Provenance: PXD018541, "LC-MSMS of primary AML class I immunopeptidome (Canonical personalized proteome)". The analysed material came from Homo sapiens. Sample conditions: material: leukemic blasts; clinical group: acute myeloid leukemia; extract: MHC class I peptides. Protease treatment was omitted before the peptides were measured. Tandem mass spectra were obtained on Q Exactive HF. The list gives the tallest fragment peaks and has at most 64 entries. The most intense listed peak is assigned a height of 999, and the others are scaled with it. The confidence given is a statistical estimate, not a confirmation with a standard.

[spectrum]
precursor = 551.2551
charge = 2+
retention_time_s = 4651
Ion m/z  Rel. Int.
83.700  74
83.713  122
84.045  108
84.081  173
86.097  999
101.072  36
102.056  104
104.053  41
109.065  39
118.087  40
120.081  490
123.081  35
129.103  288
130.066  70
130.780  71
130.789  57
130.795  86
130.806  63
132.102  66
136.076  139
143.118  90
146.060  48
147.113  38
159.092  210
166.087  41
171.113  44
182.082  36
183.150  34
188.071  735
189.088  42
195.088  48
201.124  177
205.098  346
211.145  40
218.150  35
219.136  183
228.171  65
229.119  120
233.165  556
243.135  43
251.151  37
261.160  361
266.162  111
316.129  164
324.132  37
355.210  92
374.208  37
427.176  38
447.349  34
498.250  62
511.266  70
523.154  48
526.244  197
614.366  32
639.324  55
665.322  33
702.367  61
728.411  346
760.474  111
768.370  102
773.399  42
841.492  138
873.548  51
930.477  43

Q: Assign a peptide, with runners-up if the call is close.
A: MTHGVLEEW (confidence 99%)

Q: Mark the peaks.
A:
immonium E-H2O	84.05
immonium L/I	86.10
immonium E	102.06
immonium M	104.05
immonium W	159.09
y1	205.10
y2-H2O	316.13
b4	427.18
a5	498.25
b5	526.24
b6	639.32
b7	768.37

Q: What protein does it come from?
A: Non-structural maintenance of chromosomes element 1 homolog (NSMCE1, Q8WV22), residues 23 to 31.

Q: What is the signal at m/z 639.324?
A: The ion observed at m/z 639.324 is b6. It represents the first 6 residues (MTHGVL), charge 1+.

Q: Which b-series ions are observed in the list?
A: b4, b5, b6 and b7.